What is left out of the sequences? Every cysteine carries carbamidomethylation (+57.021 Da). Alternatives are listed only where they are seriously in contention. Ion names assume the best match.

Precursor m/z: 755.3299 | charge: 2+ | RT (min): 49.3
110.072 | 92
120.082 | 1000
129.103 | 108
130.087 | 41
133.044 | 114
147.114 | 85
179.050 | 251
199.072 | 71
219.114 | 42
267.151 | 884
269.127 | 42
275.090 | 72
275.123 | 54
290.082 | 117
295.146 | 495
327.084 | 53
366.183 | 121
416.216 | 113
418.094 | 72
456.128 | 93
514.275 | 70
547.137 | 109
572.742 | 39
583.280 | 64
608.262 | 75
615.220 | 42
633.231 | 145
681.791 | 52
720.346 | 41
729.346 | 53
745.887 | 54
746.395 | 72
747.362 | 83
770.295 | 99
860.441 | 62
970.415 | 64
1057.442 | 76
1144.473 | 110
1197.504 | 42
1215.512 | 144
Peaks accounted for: y1 +C 179.05, y5 633.23, y6 +H 770.30, y8 +SL 970.42, y9 +S 1057.44, y10 +S 1144.47, y10++ 572.74, y11 +A 1215.51, y11++ 608.26, y12++ +F 681.79, b2 +FF 295.15, b3 +A 366.18, y2-H2O 290.08, y5-H2O 615.22, y11-H2O 1197.50, a2 267.15, FA internal 219.11, imm(H) 110.07, imm(F) 120.08, imm(C(cam)) 133.04
Plausible peptides:
#1 FFASSSLHHTSEC 0.99
Elemental formula: C65H92N18O22S
Bond coverage: 8 of 12
Protein: 2-aminomuconic semialdehyde dehydrogenase (ALDH8A1, Q9H2A2)
Observed mass: 1508.645 Da

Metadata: The sample under study is from Homo sapiens. The sample: method: Q Exactive, LC-MS/MS. Ions fragmented via HCD.